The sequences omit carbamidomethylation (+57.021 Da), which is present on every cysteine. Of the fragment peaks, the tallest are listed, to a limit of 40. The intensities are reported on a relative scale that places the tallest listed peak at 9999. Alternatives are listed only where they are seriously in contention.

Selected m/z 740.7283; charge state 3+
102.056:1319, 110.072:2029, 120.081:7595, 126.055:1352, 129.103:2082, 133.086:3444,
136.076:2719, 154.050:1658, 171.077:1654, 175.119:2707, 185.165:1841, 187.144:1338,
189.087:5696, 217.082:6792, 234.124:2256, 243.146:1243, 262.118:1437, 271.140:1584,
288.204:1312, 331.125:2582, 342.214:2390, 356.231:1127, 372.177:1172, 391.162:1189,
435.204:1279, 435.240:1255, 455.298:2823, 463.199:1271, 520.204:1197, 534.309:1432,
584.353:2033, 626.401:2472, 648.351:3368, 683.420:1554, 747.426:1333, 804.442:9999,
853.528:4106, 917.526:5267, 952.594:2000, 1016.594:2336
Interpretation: SENFEELLK(gg)VLGVNVM(ox)LR (prob. 0.99)
Mods: a diglycine remnant of ubiquitin on K9 and oxidation on M16; Formula: C97H162N26O31S; Monoisotopic mass: 2219.1620 Da; Share of listed intensity explained: 76%; Bonds covered: 11 of 17; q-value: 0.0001; Source protein: Cellular retinoic acid-binding protein 2 (CRABP2, P29373); Protein positions: 13-30
Annotated peaks: 175.12 is y1 +R, 288.20 is y2 +L, 435.24 is y3 +M(ox), 534.31 is y4 +V, 648.35 is y5 +N, 747.43 is y6 +V, 804.44 is y7 +G, 917.53 is y8 +L, 1016.59 is y9 +V, 217.08 is b2 +SE, 331.13 is b3 +N, 584.35 is y5-CH4SO, 683.42 is y6-CH4SO, 853.53 is y8-CH4SO, 952.59 is y9-CH4SO, 189.09 is a2, 234.12 is int(NF-CO), 262.12 is int(NF), 271.14 is int(GVN), 342.21 is int(K(gg)V), 356.23 is int(LK(gg)), 372.18 is int(EEL), 391.16 is int(ENF), 455.30 is int(LK(gg)V), 520.20 is int(ENFE), 102.06 is immonium E, 120.08 is immonium F

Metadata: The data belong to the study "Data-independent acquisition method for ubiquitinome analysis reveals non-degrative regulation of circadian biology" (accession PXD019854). The sample was obtained from Homo sapiens. Conditions of this sample: strain: U2OS; material: cells; treatment: MG132 (proteasome inhibitor); dose: 10 µM; time: 4 h; medium: DMEM with 10% fetal bovine serum; extract: diGly (K-ε-GG) antibody enrichment; fraction: pool P2. The digesting enzyme was trypsin. Mass spectrometer Q Exactive, fragmentation HCD.